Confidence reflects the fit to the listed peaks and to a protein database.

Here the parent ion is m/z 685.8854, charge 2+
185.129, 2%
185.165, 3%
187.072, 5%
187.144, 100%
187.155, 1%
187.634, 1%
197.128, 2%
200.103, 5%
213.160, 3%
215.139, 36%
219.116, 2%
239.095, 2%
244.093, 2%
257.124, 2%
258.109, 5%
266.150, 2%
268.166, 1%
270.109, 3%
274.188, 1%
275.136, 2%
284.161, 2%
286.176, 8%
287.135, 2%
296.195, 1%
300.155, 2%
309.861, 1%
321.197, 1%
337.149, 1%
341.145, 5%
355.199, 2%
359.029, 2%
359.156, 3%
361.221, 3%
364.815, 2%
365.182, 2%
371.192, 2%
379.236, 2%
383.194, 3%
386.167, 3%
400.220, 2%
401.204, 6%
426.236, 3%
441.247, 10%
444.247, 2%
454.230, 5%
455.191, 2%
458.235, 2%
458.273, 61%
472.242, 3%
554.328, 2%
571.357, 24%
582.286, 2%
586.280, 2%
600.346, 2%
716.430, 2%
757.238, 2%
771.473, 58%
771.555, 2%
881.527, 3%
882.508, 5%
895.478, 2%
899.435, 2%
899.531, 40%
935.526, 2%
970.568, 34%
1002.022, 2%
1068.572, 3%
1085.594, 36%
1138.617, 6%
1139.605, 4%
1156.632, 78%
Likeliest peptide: TIADAQSLLPSVR - 0.99
Modified residues: none
Chemical formula: C59H103N17O20
Theoretical neutral mass: 1369.7565 Da
Protein: Magnesium-chelatase, subunit D/I family (CT0420, Q8KFA7)
Position in protein: 217-229
Protein's organism: Chlorobaculum tepidum
What each peak is:
- 185.129: int IA
- 187.072: int AD
- 187.144: a2
- 197.128: b2-H2O
- 200.103: int AQ
- 215.139: b2
- 258.109: int ADA
- 266.150: int PSV-H2O
- 268.166: b3-H2O
- 274.188: y2
- 284.161: int PSV
- 286.176: b3
- 287.135: int AQS
- 300.155: int IAD
- 361.221: y3
- 371.192: int IADA
- 383.194: b4-H2O
- 386.167: int ADAQ
- 400.220: int AQSL
- 401.204: b4
- 441.247: y4-NH3
- 444.247: a5
- 454.230: b5-H2O
- 458.273: y4
- 472.242: b5
- 554.328: y5-NH3
- 571.357: y5
- 582.286: b6-H2O
- 771.473: y7
- 881.527: y8-H2O
- 882.508: y8-NH3
- 899.531: y8
- 970.568: y9
- 1068.572: y10-NH3
- 1085.594: y10
- 1138.617: y11-H2O
- 1139.605: y11-NH3
- 1156.632: y11

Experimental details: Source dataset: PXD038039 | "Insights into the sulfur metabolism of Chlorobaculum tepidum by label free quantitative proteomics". The origin of the sample is Chlorobaculum tepidum TLS. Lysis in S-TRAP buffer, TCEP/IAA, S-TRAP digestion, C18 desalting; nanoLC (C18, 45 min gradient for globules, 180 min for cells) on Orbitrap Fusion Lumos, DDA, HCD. Sample conditions: material: extracellular sulfur globules; time: 40 hours post incubation. Proteolysis was carried out with trypsin. MS/MS fragmentation: HCD.